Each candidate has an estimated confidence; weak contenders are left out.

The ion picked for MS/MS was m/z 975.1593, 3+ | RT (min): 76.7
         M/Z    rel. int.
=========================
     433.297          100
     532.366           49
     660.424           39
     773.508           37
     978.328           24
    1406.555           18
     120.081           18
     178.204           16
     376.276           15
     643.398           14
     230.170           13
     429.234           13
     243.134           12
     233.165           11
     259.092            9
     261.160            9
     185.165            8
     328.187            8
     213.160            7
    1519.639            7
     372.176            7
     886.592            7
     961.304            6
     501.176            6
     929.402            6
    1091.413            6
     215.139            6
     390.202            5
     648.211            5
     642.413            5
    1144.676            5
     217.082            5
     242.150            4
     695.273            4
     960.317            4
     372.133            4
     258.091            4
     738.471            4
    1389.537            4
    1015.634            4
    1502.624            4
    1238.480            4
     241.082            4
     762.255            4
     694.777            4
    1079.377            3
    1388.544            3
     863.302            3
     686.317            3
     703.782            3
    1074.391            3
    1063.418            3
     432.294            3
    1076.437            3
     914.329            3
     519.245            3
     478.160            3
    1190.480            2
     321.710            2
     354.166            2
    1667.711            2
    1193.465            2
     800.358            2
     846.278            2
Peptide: IVDTPC[+57.0215]NEM[+15.9949]NTDIFLEEIIQVGK[+229.1629] (confidence 99%)
Elemental formula: C124[13C]4H208N29[15N]O43S2
Precursor error: +0.1 ppm
Intensity explained: 83%
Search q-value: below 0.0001
Organism: Mus musculus
Neutral mass: 2922.456 Da
Fragment matches:
mz,ion
120.081,imm F
185.165,a2
213.160,b2
215.139,internal LE-CO
217.082,internal DT
230.170,cleaved tag
233.165,internal IF-CO
241.082,internal EE-H2O
242.150,internal IQ
243.134,internal LE
258.091,internal PC[+57.0215]
259.092,internal EE
261.160,internal IF
328.187,b3
354.166,internal LEE-H2O
372.133,internal PC[+57.0215]N
372.176,internal LEE
376.276,y1
390.202,internal FLE
429.234,b4
433.297,y2
478.160,internal M[+15.9949]NTD
501.176,internal PC[+57.0215]NE
519.245,internal FLEE
532.366,y3
642.413,y4-H2O
643.398,y4-NH3
648.211,internal PC[+57.0215]NEM[+15.9949]
660.424,y4
686.317,b6
762.255,internal PC[+57.0215]NEM[+15.9949]N
773.508,y5
800.358,b7
886.592,y6
929.402,b8
1015.634,y7
1076.437,b9
1144.676,y8
1190.480,b10
1388.544,b12-H2O
1389.537,b12-NH3
1406.555,b12
1502.624,b13-NH3
1519.639,b13

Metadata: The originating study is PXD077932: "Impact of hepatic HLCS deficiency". Source organism: Mus musculus. Recorded for this sample: run type: fraction series; material: liver; genotype: Hlcs floxed; time: 24 h fasted; tmt mix: eGFP-injected control and iCre-injected Hlcs liver knockout; fraction: 15. Protease: trypsin. Measured on Orbitrap Fusion Lumos (HCD).